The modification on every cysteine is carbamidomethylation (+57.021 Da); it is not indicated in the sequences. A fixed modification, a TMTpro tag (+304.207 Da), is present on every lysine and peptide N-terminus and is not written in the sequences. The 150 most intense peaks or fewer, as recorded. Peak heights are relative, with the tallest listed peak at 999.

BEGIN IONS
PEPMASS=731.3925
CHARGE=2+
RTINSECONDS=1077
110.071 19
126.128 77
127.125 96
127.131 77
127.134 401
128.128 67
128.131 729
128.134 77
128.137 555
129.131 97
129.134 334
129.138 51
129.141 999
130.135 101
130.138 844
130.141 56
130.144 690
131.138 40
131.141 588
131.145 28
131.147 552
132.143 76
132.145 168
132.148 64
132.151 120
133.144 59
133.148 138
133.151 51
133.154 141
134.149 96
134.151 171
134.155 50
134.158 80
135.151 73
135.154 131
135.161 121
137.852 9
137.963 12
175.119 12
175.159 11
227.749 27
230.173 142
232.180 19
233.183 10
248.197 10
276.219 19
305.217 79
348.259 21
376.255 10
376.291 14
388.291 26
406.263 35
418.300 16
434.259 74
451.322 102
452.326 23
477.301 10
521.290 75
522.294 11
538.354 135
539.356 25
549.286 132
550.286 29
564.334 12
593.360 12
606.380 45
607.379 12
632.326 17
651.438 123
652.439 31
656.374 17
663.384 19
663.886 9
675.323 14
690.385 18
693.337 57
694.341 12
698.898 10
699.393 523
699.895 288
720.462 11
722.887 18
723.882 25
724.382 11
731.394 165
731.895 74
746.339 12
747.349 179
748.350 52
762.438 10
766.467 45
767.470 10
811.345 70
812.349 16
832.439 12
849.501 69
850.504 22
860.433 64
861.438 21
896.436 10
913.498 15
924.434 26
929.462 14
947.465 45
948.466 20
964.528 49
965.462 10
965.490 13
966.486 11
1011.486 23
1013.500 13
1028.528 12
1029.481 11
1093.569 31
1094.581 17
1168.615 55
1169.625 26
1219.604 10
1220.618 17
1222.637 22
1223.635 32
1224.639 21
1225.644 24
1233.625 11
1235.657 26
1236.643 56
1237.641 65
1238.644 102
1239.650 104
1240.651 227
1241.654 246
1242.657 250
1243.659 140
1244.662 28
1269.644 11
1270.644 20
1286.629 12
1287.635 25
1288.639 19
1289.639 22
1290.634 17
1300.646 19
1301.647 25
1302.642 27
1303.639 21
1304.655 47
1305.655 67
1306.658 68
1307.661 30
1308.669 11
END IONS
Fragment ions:
y1 +K	451.32
y2 +S	538.35
y3 +I	651.44
y4 +D	766.47
y5 +M[Oxidation]	913.50
y6 +D	1028.53
b1 +E	434.26
b2 +D	549.29
b4 +M[Oxidation]D	811.35
b5 +I	924.43
y5-CH4SO	849.50
y6-CH4SO	964.53
b3-CH4SO	632.33
b4-CH4SO	747.35
b5-CH4SO	860.43
b6-CH4SO	947.47
a1	406.26
a2	521.29
a5	896.44
prec-CH4SO^2	699.39
prec-NH3^2	722.89
prec^2	731.39
whole tag	305.22
reporter	126.13
reporter	127.13
reporter	127.13
reporter	127.13
reporter	128.13
reporter	128.13
reporter	128.13
reporter	128.14
reporter	129.13
reporter	129.13
reporter	129.14
reporter	129.14
reporter	130.14
reporter	130.14
reporter	130.14
reporter	130.14
reporter	131.14
reporter	131.14
reporter	131.15
reporter	131.15
reporter	132.14
reporter	132.15
reporter	132.15
reporter	132.15
reporter	133.14
reporter	133.15
reporter	133.15
reporter	133.15
reporter	134.15
reporter	134.15
reporter	134.16
reporter	134.16
reporter	135.15
reporter	135.15
reporter	135.16
y1 iso1	452.33
a2 iso1	522.29
y2 iso1	539.36
b2 iso1	550.29
y3 iso1	652.44
prec-CH4SO^2 iso1	699.90
prec^2 iso1	731.90
b4-CH4SO iso1	748.35
y4 iso1	767.47
b4 iso1	812.35
y5-CH4SO iso1	850.50
b5-CH4SO iso1	861.44
b6-CH4SO iso1	948.47
Likeliest peptide: EDM[Oxidation]DISK, probability 0.99
Molecular formula: C49[13C]14H106N10[15N]4O22S
Monoisotopic mass: 1460.7678 Da
Error: +1.8 ppm
From protein: Nuclear autoantigenic sperm protein (NASP, P49321)
Location: 184-190
Species: Homo sapiens
Order not shown by the fragments: none

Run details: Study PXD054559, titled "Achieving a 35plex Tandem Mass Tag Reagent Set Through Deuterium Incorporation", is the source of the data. In terms of species, the sample is from Homo sapiens. Conditions of this sample: material: cells. Proteins were subjected to digestion with trypsin. Note that fragmentation was by HCD.